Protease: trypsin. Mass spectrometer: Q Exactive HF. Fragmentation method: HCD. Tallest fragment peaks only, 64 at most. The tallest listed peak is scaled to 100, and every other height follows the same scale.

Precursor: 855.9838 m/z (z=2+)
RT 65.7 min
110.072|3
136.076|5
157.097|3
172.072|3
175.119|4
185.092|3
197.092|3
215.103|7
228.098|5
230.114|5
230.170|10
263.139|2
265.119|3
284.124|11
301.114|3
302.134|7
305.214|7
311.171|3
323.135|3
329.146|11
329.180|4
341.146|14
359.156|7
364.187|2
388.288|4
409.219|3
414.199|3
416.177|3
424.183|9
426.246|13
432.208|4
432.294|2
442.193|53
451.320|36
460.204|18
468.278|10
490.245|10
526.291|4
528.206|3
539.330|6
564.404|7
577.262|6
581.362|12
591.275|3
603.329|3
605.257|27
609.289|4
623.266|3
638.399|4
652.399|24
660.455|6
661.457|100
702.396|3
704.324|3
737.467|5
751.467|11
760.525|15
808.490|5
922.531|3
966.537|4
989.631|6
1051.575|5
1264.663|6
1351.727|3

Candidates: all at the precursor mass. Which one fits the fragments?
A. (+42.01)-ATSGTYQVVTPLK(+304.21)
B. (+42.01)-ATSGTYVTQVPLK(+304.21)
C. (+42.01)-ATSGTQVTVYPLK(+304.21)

It is B, (+42.01)-ATSGTYVTQVPLK(+304.21).

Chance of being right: 0.99
Peak identities:
661.457 y3
442.193 b5-H2O
451.320 y1
605.257 b6-H2O
460.204 b5
760.525 y4
341.146 b4-H2O
284.124 b3-H2O
215.103 b2
359.156 b4
305.214 whole tag
302.134 b3
564.404 y2
989.631 y6
136.076 Y immonium
230.114 internal-TQ
329.180 internal-VTQ
432.208 a5
623.266 b6
197.092 b2-H2O
311.171 internal-VTQ-H2O
704.324 b7-H2O
265.119 internal-TY
263.139 internal-YV
364.187 internal-TYV